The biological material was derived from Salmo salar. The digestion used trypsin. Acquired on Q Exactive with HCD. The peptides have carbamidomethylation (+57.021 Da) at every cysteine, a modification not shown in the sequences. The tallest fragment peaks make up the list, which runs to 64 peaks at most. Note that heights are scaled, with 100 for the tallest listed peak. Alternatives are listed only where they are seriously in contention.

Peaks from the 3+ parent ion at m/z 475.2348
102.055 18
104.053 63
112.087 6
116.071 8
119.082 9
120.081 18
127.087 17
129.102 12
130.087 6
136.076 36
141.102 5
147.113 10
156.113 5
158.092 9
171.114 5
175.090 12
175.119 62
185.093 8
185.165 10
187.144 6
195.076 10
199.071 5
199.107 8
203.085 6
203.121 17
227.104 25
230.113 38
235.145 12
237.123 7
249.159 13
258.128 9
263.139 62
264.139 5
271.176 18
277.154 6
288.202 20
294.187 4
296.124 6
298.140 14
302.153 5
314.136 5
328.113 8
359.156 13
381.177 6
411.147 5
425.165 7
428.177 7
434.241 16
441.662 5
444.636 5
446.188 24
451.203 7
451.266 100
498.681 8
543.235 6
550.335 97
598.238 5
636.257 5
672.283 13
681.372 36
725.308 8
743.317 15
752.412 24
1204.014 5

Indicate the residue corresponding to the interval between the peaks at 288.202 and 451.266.
The residue matching the gap of 163.064 is tyrosine (Y), residue mass 163.063.

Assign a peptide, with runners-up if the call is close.
TQESPEAMVYLR, 0.99

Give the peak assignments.
- 451.266: y3
- 550.335: y4
- 104.053: imm(M)
- 263.139: int(VY)
- 175.119: y1
- 230.113: b2
- 681.372: y5
- 136.076: imm(Y)
- 227.104: int(PE)
- 752.412: y6
- 446.188: b4
- 288.202: y2
- 102.055: imm(E)
- 271.176: y2-NH3
- 434.241: y3-NH3
- 743.317: b7
- 298.140: int(PEA)
- 249.159: int(YL-CO)
- 672.283: b6
- 359.156: b3
- 175.090: int(AM-CO)
- 235.145: int(VY-CO)
- 158.092: y1-NH3
- 725.308: b7-H2O
- 199.107: int(PE-CO)
- 185.093: int(SP)
- 428.177: b4-H2O
- 277.154: int(YL)
- 203.085: int(AM)
- 543.235: b5
- 112.087: imm(R-NH3)
- 296.124: int(ESP-H2O)
- 302.153: int(AMV)
- 314.136: int(ESP)

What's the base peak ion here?
Ion y3 is the peak at m/z 451.266: the last 3 residues (YLR), charge 1+.

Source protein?
Apolipoprotein B-100 (LOC123723740, A0A1S3M8S7), residues 742 to 753; the same sequence is also encoded elsewhere (other genes: 1).

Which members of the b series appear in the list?
b2, b3, b4, b5, b6 and b7.